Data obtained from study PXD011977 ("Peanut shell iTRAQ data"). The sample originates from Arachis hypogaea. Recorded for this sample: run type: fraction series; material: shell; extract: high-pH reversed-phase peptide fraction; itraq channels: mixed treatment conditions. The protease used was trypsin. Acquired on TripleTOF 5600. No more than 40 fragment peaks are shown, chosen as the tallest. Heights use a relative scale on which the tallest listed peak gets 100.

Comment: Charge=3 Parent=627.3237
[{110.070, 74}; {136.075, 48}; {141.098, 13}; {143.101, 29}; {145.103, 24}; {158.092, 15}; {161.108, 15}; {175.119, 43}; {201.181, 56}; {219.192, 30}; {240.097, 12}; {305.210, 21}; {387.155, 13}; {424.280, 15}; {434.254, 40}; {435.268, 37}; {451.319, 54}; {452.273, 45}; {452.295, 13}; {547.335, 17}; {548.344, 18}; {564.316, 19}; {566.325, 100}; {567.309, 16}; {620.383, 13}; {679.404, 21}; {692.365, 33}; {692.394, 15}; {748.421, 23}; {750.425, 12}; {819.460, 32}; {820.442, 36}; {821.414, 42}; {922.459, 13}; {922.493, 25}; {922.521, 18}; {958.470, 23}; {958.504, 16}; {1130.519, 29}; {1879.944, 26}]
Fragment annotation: y1 at 175.119, y3 at 435.268, y4 at 564.316, y5 at 692.365, y6 at 821.414, y7 at 958.470, y9 at 1130.519, b1 at 452.273, b2 at 566.325, b3 at 679.404, b6 at 922.493, y1-NH3 at 158.092, a1 at 424.280, precursor at 1879.944, Imm-H at 110.070, whole tag at 305.210
Rank 1: [iTRAQ8plex]-FNLAGN[Deamidated]HEQEFLR (0.98)
Modified residues: an iTRAQ 8-plex tag on the N-terminus and deamidation on N6 | Elemental formula: C77[13C]7H126N23[15N]O25 | Calculated mass: 1878.9531 Da | Intensity explained: 50% | Bond coverage: 10 of 12 | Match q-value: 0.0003 | Neutral mass: 1878.949 Da